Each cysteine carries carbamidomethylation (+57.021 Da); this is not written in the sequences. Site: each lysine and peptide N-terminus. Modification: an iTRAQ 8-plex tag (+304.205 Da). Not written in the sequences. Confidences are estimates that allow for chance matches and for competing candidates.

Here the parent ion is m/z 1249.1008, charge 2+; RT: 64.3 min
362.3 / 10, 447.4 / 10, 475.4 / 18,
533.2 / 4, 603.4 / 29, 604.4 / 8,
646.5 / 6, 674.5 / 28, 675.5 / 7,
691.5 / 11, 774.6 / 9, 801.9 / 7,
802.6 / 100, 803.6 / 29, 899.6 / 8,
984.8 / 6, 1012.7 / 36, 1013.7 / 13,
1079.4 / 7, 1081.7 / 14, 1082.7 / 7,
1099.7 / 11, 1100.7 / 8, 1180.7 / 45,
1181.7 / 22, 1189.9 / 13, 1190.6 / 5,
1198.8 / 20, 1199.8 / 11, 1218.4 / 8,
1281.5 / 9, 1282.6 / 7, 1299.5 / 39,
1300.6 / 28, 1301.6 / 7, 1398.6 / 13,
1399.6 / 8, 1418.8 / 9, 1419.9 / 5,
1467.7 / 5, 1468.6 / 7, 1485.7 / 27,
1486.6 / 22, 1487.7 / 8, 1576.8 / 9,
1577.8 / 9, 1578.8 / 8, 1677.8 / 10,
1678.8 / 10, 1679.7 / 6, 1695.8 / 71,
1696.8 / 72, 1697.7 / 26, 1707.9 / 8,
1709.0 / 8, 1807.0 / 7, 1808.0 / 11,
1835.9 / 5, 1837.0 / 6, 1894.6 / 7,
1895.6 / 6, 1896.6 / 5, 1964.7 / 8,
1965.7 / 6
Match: GIQAQPISVGYCEQEFEHT
Reliability: confident, 99%
Competing matches: nothing close
PTMs: only the fixed ones
Mass error: -1.1 ppm
Matched intensity: 81%
Cleavages seen: 14 of 18
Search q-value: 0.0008
Source protein: Beta-hexosaminidase subunit alpha (Hexa, Q641X3)
Position in protein: 510-528
Fragment ions: 802.6 b(5); 1696.8 y(14) isotope; 1695.8 y(14); 1180.7 b(9)-H2O or b(18)-H2O++; 1299.5 y(10); 1012.7 b(7); 803.6 b(5) isotope; 603.4 b(3); 1300.6 y(10) isotope; 674.5 b(4); 1485.7 y(12); 1486.6 y(12) isotope; 1198.8 b(9); 475.4 b(2); 1081.7 b(8)-H2O; 1189.9 b(18)++; 1398.6 y(11); 1013.7 b(7) isotope; 1199.8 b(9) isotope; 1099.7 b(8); 1808.0 a(14); 1677.8 y(14)-H2O; 447.4 a(2); 362.3 b(1); 774.6 a(5); 1281.5 y(10)-H2O; 1418.8 b(11); 604.4 b(3) isotope; 1707.9 b(13); 1100.7 b(8) isotope; 1399.6 y(11) isotope; 1709.0 b(13) isotope; 899.6 b(6); 1468.6 y(12)-NH3; 1079.4 y(8); 675.5 b(4) isotope; 984.8 a(7); 1837.0 b(14) isotope; 646.5 a(4); 1419.9 b(11) isotope; 1467.7 y(12)-H2O; 1835.9 b(14); 533.2 y(4)

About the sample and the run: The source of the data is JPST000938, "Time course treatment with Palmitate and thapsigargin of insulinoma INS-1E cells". The sample material stems from Rattus rattus. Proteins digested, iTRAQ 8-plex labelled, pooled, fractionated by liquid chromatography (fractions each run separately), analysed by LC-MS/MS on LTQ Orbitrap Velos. The enzyme used for digestion was trypsin. These are CID spectra acquired on LTQ Orbitrap Velos. Fragment masses are of low resolution, good to about 0.5 m/z.